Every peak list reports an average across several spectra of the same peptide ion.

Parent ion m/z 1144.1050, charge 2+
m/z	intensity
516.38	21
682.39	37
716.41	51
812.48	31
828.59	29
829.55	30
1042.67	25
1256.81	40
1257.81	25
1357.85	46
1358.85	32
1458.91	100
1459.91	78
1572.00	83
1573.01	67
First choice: ANSESNIITTITVDEIATPGLK
Match confidence: 90%
Close rivals: none
Modified residues: none | Chemical formula: C98H167N25O37 | Stretches of unproven order: A1-I7, I11-T12, V13-D14, E15-K22
Peak identities:
m/z 828.59: y(8)
m/z 1042.67: y(10)
m/z 1256.81: y(12)
m/z 1357.85: y(13)
m/z 1458.91: y(14)
m/z 1572.00: y(15)
m/z 716.41: b(7)
m/z 829.55: b(8)
m/z 812.48: b(8)-NH3
m/z 1257.81: y(12) 13C
m/z 1358.85: y(13) 13C
m/z 1573.01: y(15) 13C

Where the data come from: Sample organism: Zea mays. Fragmented by HCD. Fragment tolerance: 0.5 m/z.